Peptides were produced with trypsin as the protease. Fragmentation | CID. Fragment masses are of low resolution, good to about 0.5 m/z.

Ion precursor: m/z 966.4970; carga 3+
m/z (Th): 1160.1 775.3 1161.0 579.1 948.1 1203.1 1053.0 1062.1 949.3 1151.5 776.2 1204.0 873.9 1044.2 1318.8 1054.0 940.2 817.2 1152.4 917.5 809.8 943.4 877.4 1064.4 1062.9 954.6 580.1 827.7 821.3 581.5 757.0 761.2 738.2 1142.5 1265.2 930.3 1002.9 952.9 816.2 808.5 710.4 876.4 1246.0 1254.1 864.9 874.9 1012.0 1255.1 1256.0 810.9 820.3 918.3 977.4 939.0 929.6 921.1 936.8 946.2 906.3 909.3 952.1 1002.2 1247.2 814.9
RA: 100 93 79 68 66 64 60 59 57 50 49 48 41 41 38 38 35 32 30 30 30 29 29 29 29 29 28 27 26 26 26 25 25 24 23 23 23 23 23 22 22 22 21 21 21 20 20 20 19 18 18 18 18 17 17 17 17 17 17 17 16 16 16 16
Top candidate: IDHLQSQINELQTLLSSTTPVSTKDE
Confidence: 0.90
Close rivals: nothing close
Formula: C123H205N33O47 | Theoretical neutral mass: 2896.4666 Da | Mass error: +0.9 ppm | Bond coverage: 10 of 25 | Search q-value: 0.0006 | Observed mass: 2896.469 Da | Stretches of unproven order: I1-Q12, P20-V21, S22-T23, K24-E26
Fragment matches:
* 579.1 = y5
* 580.1 = y5 iso1
* 710.4 = b12++
* 761.2 = b13++
* 775.3 = y7
* 776.2 = y7 iso1
* 817.2 = b14++
* 873.9 = b15++
* 876.4 = y8
* 917.5 = b16++ or b25+++
* 918.3 = b8-NH3
* 952.1 = b17-H2O++
* 977.4 = y9
* 1062.1 = b19++
* 1064.4 = y10
* 1151.5 = y11
* 1152.4 = y11 iso1
* 1160.1 = b21++
* 1254.1 = b23++